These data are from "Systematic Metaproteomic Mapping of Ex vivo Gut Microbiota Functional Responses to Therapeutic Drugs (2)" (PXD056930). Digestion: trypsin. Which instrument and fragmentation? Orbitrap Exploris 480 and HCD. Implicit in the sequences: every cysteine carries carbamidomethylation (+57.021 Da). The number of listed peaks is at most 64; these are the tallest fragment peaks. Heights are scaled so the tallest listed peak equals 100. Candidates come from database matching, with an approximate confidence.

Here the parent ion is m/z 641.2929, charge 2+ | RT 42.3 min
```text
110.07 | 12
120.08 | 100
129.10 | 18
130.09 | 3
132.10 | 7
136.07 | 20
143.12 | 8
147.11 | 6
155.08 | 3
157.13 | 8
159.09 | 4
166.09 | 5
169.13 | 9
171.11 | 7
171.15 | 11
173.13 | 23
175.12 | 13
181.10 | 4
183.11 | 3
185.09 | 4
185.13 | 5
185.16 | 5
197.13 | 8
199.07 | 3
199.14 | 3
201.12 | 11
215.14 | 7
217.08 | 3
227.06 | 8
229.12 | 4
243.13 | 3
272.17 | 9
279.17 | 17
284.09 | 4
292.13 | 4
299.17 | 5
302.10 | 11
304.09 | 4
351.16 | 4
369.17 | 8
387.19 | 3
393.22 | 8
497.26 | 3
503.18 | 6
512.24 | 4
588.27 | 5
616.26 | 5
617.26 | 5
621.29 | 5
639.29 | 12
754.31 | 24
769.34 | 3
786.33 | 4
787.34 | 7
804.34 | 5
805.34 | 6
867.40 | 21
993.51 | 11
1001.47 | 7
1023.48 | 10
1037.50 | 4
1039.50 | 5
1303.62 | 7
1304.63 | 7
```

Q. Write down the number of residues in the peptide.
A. Residue count: 11.

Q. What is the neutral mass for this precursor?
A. 1280.571 Da, calculated as (m/z − 1.00728) × 2.

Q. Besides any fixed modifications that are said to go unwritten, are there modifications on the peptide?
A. No, there is none to report.

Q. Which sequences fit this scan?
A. EDGLIDMDAFR [0.99]

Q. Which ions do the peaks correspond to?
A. imm(F) 120.08; y6 754.31; y7 867.40; y1 175.12; y5 639.29; b3 302.10; b2-H2O 227.06; y3 393.22; y9 1037.50; b3-H2O 284.09; a2 217.08